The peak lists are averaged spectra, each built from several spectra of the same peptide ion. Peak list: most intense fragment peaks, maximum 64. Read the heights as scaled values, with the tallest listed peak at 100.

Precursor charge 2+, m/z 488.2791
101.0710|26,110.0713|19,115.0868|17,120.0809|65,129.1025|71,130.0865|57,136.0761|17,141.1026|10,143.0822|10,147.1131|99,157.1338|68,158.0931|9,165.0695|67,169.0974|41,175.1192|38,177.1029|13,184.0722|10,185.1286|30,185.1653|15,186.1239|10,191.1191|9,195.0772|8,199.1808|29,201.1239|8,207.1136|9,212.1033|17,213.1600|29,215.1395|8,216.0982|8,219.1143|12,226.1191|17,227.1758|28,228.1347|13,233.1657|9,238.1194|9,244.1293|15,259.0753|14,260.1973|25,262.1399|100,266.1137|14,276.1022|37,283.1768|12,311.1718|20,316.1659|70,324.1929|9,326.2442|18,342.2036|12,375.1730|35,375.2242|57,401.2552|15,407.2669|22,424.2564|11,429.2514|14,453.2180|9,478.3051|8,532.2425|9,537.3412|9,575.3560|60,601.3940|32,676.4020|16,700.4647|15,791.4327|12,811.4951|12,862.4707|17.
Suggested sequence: IAN[Deamidated]TPAFIK
Confidence in the match: 0.99
Could also be: none close
Modified residues: deamidation on N3; Formula: C46H74N10O13; Monoisotopic mass: 974.5437 Da; Explained intensity: 40%; Source protein: Chemotaxis protein CheW (cheW, P0A964); Residues: 48-56; Order not shown by the fragments: none
Fragment ions:
immonium F: 120.0809
y1-18: 129.1025
y1-17: 130.0865
y1: 147.1131
a2: 157.1338
b2: 185.1286
y2: 260.1973
int. PAF: 316.1659
y3: 407.2669
int. PAFI: 429.2514
y4: 478.3051
y5: 575.3560
y6: 676.4020
y7: 791.4327
y8: 862.4707

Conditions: The sample under study is from Escherichia coli. The experiment used HCD for fragmentation.